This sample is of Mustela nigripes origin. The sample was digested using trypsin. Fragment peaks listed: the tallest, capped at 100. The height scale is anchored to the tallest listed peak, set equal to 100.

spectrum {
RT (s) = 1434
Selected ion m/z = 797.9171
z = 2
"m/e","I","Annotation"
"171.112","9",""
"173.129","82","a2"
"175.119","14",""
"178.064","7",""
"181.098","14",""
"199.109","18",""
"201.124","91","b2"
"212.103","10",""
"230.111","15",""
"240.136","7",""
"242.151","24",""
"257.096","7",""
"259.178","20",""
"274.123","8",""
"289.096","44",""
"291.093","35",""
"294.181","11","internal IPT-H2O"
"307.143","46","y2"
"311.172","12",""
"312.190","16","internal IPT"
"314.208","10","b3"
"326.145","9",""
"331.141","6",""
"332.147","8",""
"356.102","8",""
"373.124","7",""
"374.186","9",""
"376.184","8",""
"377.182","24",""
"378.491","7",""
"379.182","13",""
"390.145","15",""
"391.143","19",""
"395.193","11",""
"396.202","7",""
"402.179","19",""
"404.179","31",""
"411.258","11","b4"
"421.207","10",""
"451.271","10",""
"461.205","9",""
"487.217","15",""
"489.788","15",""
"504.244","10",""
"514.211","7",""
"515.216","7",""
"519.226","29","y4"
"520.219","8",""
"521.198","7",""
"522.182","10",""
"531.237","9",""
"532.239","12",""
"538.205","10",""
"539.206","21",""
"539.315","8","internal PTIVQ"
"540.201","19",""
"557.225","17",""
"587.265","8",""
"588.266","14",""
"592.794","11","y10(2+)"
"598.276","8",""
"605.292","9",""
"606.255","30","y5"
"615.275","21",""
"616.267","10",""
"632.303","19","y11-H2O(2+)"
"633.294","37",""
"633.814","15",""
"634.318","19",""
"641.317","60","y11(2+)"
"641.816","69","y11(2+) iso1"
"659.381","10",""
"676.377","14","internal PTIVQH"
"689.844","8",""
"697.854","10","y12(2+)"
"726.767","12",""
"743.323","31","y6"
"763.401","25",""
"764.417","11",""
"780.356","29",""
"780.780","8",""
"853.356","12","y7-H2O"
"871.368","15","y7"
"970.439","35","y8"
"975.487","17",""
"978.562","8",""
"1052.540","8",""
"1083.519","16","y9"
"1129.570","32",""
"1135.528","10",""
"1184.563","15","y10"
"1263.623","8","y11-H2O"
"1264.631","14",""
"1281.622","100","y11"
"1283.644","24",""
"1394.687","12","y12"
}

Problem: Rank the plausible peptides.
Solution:
1. SIIPTIVQHSPDC[Carbamidomethyl]K | secure

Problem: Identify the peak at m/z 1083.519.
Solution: m/z 1083.519, ion y9, the last 9 residues (IVQHSPDCK), charge 1+.